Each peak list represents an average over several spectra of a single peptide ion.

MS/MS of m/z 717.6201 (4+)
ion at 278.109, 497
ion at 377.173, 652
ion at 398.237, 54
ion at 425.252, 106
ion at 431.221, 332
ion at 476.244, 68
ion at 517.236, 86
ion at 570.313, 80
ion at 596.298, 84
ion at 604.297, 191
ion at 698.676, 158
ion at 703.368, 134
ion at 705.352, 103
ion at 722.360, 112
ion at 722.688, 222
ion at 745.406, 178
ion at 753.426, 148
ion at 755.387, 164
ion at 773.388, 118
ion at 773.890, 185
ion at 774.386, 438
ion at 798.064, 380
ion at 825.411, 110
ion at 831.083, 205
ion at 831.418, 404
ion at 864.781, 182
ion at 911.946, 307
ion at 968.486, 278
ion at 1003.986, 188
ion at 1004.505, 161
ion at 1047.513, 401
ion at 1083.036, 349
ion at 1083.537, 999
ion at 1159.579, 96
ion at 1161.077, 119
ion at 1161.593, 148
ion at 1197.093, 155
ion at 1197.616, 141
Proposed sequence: YNVVAGVASALNYLHHEFEQTVIHR, probability 99%
Theoretical neutral mass: 2866.4515 Da
Intensity explained: 72%
Backbone bonds with an ion: 14 of 24
Peak assignments:
b3 377.173
b2 278.109
b8 774.386
y22+++ M+1 831.418
y17++ 1047.513
y21+++ 798.064
y18++ 1083.036
y14++ 911.946
y15++ 968.486
y18+++ M+1 722.688
y22+++ 831.083
b6 604.297
y16++ 1003.986
y12++ M+1 773.890
y19+++ 755.387
y16++ M+1 1004.505
y17+++ 698.676
y20++ M+1 1161.593
y6 753.426
b7 703.368
y20++ 1161.077
y12++ 773.388
y18+++ 722.360
y3 425.252
b12 1159.579
int(LHHE) 517.236
b4 476.244

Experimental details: The origin of the sample is Zea mays. These are CID spectra.